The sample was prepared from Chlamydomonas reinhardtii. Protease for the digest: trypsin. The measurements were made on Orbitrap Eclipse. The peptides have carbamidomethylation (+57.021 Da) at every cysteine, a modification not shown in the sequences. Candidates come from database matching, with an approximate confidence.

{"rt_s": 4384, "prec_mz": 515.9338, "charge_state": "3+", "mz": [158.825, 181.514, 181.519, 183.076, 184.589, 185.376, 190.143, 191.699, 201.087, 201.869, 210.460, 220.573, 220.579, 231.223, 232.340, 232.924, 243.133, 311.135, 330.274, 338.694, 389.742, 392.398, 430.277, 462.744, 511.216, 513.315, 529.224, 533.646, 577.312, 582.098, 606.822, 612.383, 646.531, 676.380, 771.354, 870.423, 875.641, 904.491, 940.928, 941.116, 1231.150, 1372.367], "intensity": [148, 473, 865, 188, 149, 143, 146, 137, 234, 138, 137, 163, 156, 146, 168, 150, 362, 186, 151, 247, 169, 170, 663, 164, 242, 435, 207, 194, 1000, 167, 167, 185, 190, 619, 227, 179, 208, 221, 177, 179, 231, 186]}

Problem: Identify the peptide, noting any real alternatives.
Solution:
1) EAEAQLEVVM(ox)AALR, probability 99%

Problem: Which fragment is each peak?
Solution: y4 (430.277), y5 (577.312), y6 (676.380), y6^2 (338.694), y8 (904.491), b2 (201.087), b5 (529.224), b7 (771.354), b8 (870.423), y5-CH4SO (513.315), y6-CH4SO (612.383), b2-H2O (183.076), b5-H2O (511.216)

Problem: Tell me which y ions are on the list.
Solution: y4, y5, y6 and y8.

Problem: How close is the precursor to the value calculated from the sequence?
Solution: Theory gives m/z 515.9362; the error is then -4.7 ppm.

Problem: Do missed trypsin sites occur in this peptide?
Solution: Missed cleavages: none.